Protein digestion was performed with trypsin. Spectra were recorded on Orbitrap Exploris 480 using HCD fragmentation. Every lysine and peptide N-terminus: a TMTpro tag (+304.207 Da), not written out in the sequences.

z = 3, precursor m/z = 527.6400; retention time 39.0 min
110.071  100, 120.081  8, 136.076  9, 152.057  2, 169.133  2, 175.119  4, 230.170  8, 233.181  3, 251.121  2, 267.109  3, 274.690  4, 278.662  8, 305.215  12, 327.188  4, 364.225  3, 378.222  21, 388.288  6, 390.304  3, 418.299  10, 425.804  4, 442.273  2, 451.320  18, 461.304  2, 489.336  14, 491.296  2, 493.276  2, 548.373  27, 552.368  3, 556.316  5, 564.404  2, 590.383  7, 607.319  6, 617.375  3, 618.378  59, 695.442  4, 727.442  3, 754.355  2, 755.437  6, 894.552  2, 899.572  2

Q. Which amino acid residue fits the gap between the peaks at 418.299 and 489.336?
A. It works out to 71.037, which fits alanine (A) (residue mass 71.037).

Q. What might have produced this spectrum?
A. LAEHMFPK
Reliability: 99%

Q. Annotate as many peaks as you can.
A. 451.32 [y1], 548.37 [y2], 274.69 [y2^2+], 695.44 [y3], 418.30 [b1], 489.34 [b2], 618.38 [b3], 755.44 [b4], 378.22 [b4^2+], 390.30 [a1], 590.38 [a3], 727.44 [a4], 267.11 [int EH], 110.07 [immonium H], 120.08 [immonium F], 305.22 [tag ion]